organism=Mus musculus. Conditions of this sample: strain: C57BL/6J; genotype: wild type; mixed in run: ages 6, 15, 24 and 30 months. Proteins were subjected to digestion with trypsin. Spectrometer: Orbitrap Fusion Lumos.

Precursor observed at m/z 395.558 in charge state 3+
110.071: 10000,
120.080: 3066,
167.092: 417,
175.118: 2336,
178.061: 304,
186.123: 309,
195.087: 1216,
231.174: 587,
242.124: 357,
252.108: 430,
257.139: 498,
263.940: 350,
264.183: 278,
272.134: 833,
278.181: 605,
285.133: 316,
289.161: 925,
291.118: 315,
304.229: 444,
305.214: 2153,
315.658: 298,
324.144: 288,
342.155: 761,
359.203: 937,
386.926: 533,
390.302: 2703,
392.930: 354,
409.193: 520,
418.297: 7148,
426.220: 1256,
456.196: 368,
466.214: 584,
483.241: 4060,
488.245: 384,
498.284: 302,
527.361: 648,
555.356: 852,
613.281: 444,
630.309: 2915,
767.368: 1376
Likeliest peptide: [TMTpro]-LHFGHNR
Posterior probability: 0.99
Not ruled out: nothing close
Chemical formula: C47[13C]7H82N16[15N]2O12
Backbone bonds with an ion: 6 of 6
Neutral mass: 1183.652 Da
Annotated peaks: 175.118 y1 | 289.161 y2 | 426.220 y3 | 483.241 y4 | 242.124 y4^2+ | 630.309 y5 | 315.658 y5^2+ | 767.368 y6 | 418.297 b1 | 555.356 b2 | 278.181 b2^2+ | 272.134 y2-NH3 | 409.193 y3-NH3 | 466.214 y4-NH3 | 613.281 y5-NH3 | 390.302 a1 | 527.361 a2 | 167.092 int(GH-CO) | 195.087 int(GH) | 252.108 int(HN) | 257.139 int(HF-CO) | 285.133 int(HF) | 342.155 int(HFG) | 456.196 int(FGHN) | 110.071 imm. H | 120.080 imm. F | 305.214 cleaved tag